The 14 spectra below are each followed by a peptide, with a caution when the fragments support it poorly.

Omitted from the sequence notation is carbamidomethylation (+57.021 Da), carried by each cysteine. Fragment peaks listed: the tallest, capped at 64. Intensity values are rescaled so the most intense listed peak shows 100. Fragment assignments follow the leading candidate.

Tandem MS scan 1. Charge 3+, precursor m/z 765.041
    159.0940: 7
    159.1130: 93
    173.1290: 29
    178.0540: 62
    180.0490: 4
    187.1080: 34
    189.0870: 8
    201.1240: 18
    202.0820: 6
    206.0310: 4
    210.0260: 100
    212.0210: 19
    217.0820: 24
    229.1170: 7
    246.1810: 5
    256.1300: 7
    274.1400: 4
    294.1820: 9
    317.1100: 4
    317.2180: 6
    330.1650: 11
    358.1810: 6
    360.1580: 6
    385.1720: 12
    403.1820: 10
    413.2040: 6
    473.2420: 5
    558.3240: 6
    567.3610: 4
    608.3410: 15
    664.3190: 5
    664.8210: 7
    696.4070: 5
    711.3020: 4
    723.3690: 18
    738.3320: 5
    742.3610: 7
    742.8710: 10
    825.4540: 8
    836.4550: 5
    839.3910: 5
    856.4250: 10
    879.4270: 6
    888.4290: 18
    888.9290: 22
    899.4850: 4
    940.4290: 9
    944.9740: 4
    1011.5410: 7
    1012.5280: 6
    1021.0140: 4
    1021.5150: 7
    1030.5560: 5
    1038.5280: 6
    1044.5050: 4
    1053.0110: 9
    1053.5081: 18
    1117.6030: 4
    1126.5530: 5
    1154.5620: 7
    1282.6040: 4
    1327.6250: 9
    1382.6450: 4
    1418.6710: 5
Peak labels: nothing assigned
Suggested sequence: unknown

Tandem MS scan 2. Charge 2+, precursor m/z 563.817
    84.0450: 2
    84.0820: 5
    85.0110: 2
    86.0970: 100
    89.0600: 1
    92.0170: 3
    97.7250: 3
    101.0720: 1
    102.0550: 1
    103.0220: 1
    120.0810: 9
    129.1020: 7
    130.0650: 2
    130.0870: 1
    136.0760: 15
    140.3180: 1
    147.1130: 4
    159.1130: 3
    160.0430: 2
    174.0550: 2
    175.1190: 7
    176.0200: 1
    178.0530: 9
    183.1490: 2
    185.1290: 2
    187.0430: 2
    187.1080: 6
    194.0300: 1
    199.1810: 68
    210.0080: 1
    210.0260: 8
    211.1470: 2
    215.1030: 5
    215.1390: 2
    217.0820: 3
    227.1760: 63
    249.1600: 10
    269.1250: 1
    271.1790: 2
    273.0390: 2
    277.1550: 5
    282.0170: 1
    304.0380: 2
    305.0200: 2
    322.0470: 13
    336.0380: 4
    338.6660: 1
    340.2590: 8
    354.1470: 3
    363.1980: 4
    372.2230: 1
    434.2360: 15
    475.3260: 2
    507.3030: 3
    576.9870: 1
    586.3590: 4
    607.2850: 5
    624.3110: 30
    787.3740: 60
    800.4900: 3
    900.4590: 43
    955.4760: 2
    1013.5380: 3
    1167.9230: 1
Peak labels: nothing assigned
Suggested sequence: none found

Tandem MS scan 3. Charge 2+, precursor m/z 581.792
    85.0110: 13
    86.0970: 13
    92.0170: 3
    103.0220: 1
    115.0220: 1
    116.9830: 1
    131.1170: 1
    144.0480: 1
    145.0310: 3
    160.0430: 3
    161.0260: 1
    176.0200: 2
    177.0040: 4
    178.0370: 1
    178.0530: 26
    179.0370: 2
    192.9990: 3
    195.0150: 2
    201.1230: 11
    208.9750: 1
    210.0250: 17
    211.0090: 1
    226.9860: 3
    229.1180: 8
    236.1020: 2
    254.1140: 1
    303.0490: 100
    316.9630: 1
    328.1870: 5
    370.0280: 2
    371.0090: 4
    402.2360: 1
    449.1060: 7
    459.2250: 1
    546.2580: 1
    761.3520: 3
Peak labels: nothing assigned
Suggested sequence: no reliable match

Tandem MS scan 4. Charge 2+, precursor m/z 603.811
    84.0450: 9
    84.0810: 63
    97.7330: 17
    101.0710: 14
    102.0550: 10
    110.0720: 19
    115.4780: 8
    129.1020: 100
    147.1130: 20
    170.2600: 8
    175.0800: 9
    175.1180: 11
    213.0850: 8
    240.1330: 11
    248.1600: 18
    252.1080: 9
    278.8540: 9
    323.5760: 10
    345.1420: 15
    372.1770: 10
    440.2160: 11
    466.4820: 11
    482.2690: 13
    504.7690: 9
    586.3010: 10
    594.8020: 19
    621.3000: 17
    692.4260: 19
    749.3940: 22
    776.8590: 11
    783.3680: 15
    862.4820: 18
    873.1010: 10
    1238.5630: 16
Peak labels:
y1 +K 147.1130
y2 +T 248.1600
y5 +NMQ 621.3000
y6 +K 749.3940
y7 +I 862.4820
y8++ +T 482.2690
b4 345.1420
y1-H2O 129.1020
b5-H2O 440.2160
p-H2O++ 594.8020
Imm-E-H2O 84.0450
Imm-K-NH3 84.0810
Imm-Q 101.0710
Imm-E 102.0550
Suggested sequence: GGETIKNMQTK
Posterior probability: 0.98
Chemical formula: C49H87N15O18S; Share of listed intensity explained: 60%

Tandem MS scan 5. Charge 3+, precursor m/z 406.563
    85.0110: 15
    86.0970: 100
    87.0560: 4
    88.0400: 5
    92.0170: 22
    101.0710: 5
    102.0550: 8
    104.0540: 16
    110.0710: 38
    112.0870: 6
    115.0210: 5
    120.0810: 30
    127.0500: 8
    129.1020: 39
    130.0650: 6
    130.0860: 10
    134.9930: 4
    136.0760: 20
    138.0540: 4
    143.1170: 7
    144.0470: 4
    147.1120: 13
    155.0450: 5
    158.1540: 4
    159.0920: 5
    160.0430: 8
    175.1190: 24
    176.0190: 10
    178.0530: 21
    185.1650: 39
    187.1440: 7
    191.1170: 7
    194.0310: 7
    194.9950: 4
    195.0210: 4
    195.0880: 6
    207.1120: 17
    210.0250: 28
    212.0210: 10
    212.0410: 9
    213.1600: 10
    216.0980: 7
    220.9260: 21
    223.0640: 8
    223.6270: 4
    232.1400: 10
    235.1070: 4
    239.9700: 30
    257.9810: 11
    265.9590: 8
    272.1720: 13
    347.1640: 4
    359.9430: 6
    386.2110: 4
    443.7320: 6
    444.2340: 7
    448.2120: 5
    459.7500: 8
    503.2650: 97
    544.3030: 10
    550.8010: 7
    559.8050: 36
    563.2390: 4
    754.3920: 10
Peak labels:
y1 +R 175.1190
y2 +P 272.1720
y6++ 386.2110
y7++ +F 459.7500
y8++ +S 503.2650
y9++ +L 559.8050
b2 +VL 213.1600
y6-NH3 754.3920
y9-H2O++ 550.8010
a2 185.1650
SF-CO internal 207.1120
SQ internal 216.0980
SF internal 235.1070
Imm-L/I 86.0970
Imm-Q 101.0710
Imm-R-NH3 112.0870
Imm-F 120.0810
Suggested sequence: VLSFSQQRPR
Posterior probability: 0.90
Chemical formula: C53H88N18O15; Share of listed intensity explained: 46%

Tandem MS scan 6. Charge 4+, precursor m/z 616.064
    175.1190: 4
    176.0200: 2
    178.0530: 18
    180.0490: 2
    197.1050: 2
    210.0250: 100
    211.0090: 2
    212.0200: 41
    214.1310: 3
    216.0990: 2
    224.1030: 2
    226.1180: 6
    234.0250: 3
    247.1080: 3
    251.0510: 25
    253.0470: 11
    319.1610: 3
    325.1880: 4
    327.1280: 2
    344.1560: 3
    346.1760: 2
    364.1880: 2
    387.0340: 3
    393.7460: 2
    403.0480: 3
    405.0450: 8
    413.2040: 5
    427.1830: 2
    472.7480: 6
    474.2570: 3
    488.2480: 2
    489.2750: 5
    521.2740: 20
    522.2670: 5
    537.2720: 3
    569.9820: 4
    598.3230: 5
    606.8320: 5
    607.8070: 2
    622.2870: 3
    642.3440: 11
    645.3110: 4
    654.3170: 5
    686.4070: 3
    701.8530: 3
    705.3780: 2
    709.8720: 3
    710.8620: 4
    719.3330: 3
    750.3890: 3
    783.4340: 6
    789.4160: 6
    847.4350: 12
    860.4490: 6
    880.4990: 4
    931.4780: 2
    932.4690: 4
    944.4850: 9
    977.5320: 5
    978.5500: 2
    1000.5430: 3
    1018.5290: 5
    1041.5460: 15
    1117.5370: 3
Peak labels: nothing assigned
Suggested sequence: no peptide assigned

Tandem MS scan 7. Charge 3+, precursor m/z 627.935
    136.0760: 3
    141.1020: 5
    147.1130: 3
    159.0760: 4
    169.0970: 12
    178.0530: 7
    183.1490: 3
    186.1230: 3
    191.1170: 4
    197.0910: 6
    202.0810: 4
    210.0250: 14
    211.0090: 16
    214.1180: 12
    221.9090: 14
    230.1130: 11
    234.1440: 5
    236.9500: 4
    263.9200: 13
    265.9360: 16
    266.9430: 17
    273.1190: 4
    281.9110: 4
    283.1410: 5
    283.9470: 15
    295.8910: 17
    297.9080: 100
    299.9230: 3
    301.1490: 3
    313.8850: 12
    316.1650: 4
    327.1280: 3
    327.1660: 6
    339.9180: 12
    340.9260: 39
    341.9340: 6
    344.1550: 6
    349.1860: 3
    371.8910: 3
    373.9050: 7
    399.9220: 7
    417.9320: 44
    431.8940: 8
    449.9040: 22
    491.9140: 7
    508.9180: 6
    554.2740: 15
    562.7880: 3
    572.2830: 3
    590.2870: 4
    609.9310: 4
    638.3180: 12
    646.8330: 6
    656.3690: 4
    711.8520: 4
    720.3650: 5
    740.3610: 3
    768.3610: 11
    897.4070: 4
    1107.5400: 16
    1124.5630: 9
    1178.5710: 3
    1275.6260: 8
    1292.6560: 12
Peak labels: nothing assigned
Suggested sequence: none found

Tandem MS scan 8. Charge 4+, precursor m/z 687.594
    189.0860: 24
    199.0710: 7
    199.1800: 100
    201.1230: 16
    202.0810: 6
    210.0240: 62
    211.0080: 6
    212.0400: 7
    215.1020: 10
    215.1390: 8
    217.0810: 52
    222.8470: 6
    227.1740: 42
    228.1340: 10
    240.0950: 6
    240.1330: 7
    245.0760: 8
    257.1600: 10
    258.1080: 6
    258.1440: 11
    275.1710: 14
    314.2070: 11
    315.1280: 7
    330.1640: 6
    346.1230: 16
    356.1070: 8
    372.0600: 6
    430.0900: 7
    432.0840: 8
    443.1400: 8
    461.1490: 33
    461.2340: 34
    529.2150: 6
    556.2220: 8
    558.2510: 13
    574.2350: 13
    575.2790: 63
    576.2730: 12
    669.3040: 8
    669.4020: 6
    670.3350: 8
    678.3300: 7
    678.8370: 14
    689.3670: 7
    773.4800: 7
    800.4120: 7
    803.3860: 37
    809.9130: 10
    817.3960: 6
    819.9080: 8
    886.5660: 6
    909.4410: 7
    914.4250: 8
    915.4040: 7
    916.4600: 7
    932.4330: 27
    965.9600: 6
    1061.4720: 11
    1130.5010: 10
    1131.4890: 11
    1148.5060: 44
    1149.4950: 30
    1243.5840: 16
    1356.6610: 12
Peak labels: nothing assigned
Suggested sequence: no reliable match

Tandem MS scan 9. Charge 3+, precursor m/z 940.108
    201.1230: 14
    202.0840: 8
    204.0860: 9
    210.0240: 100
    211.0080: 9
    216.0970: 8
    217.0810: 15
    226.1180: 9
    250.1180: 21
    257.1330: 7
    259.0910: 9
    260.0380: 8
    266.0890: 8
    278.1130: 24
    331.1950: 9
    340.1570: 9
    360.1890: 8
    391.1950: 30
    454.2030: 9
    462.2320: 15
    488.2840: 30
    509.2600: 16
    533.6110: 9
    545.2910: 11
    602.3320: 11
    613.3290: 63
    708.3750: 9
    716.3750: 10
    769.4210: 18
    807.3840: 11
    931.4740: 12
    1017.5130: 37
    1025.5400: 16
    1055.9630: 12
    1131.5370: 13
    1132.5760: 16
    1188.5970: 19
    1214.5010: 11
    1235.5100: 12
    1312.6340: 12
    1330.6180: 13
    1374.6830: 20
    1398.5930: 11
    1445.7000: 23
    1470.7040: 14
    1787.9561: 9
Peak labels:
y4 488.2840
y5 +N 602.3320
y6 +N 716.3750
y9 +PGF 1017.5130
y9++ 509.2600
y10 +N 1131.5370
y13 +PQN 1470.7040
b11 1235.5100
Suggested sequence: ALEEQYGGEEELPQNNPGFNNPPFK
Posterior probability: 0.90
Chemical formula: C125H180N32O43; Share of listed intensity explained: 19%

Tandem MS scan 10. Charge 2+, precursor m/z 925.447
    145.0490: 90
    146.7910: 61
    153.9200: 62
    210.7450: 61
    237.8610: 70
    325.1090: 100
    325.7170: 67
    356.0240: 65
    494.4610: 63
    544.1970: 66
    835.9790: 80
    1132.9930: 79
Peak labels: nothing assigned
Suggested sequence: no peptide assigned

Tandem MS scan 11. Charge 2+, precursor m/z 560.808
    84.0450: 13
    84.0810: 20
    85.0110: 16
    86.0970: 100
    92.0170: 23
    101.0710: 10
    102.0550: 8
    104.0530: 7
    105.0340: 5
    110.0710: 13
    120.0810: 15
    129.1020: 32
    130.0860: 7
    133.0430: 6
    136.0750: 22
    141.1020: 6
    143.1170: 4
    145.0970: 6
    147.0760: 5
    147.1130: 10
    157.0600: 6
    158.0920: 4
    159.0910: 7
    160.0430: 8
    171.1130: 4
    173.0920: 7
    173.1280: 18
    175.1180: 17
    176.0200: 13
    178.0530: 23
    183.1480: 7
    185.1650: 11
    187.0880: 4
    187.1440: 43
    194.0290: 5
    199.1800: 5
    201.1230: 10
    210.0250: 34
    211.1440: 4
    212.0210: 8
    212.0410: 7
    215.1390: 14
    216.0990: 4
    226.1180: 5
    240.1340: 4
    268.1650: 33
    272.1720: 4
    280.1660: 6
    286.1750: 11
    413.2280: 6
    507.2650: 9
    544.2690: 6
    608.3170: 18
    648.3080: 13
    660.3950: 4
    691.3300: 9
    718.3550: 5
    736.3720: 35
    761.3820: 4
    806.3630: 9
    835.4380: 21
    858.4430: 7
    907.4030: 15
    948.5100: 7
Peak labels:
y1 +R 175.1180
y4 +FGQ 507.2650
y5 +T 608.3170
y6 +Q 736.3720
y7 +V 835.4380
b2 +AT 173.0920
b3 +L 286.1750
y1-NH3 158.0920
y6-H2O 718.3550
b3-H2O 268.1650
a2 145.0970
Imm-Q-NH3 84.0450
Imm-L/I 86.0970
Imm-Q 101.0710
Imm-F 120.0810
Suggested sequence: ATLVQTFGQR
Posterior probability: 0.90
Chemical formula: C49H81N15O15; Share of listed intensity explained: 37%

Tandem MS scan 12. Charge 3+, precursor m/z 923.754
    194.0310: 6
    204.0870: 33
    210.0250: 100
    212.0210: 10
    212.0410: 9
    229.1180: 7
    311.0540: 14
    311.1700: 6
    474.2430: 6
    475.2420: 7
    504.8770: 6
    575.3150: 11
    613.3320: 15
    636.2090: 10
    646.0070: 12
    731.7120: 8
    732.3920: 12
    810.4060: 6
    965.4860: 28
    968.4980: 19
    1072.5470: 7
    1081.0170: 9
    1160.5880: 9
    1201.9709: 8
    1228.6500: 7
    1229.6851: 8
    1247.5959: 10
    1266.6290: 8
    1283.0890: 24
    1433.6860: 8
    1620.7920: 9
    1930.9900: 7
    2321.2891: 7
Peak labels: nothing assigned
Suggested sequence: none found

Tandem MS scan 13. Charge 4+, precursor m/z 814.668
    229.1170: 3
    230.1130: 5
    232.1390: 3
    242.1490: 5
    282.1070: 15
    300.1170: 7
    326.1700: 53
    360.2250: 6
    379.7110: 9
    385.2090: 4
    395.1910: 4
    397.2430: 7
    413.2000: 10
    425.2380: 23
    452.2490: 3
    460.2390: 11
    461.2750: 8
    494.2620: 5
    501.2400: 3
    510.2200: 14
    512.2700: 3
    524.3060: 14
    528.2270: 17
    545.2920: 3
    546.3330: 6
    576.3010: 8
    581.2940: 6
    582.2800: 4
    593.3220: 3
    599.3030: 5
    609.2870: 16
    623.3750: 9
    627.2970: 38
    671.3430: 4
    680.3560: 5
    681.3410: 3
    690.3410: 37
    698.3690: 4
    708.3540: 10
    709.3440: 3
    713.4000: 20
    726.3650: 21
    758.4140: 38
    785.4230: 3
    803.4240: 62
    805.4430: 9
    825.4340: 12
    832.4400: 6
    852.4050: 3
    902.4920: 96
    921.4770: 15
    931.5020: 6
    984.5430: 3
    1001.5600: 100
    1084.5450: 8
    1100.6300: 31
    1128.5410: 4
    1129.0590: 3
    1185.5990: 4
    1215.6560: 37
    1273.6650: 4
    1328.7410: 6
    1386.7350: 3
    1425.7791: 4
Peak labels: nothing assigned
Suggested sequence: no reliable match

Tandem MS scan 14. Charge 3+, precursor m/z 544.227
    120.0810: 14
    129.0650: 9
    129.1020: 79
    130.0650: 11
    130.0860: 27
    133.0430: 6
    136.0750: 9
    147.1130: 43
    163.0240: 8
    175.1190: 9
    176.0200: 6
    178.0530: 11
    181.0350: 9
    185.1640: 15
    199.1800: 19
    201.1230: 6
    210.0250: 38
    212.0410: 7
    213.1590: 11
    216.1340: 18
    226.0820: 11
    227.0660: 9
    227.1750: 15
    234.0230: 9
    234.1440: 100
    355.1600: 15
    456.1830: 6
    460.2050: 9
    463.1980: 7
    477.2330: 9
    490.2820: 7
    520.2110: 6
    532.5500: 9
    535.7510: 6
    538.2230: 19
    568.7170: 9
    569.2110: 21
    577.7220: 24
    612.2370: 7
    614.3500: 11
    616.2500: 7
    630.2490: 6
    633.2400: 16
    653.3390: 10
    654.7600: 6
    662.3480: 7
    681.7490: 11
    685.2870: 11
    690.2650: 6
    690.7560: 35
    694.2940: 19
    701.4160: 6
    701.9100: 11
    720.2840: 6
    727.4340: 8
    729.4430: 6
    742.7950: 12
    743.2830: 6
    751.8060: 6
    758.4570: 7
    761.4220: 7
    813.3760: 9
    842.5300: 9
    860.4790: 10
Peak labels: nothing assigned
Suggested sequence: no peptide assigned

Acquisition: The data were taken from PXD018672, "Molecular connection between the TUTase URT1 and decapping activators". Taxon: Arabidopsis thaliana. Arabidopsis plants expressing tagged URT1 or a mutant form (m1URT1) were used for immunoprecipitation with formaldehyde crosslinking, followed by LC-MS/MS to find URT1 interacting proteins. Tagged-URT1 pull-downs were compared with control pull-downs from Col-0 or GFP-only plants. Proteins were proteolysed with trypsin.